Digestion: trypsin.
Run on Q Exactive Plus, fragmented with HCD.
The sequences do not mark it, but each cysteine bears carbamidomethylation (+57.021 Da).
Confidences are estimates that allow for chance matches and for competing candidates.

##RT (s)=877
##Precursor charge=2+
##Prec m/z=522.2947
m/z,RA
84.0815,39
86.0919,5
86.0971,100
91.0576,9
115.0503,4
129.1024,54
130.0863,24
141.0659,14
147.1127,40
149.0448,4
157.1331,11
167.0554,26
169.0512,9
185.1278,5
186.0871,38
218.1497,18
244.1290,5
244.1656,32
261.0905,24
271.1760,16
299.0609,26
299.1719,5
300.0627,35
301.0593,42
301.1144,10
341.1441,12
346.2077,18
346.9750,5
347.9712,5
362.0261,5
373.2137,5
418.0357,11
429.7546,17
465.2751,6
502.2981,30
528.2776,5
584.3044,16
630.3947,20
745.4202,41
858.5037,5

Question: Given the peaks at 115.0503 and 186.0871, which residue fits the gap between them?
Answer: The gap amounts to 71.0368; the matching residue is alanine (A) at residue mass 71.0371.

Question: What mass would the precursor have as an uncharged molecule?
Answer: Using (m/z − 1.00728) × 2, the mass is 1042.575 Da.

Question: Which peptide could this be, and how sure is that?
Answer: GGAIDKGVGAAK
Assignment confidence: 0.99

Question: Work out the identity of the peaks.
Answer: 86.0971 immonium L/I, 129.1024 y1-H2O, 745.4202 y8, 147.1127 y1, 84.0815 immonium K-NH3, 186.0871 b3, 502.2981 y6, 130.0863 y1-NH3, 630.3947 y7, 346.2077 y4, 218.1497 y2, 429.7546 y9++, 271.1760 y3-H2O, 157.1331 int AI-CO, 465.2751 y10++, 858.5037 y9, 299.1719 b4, 373.2137 y8++, 244.1290 int DK, 185.1278 int AI, 115.0503 b2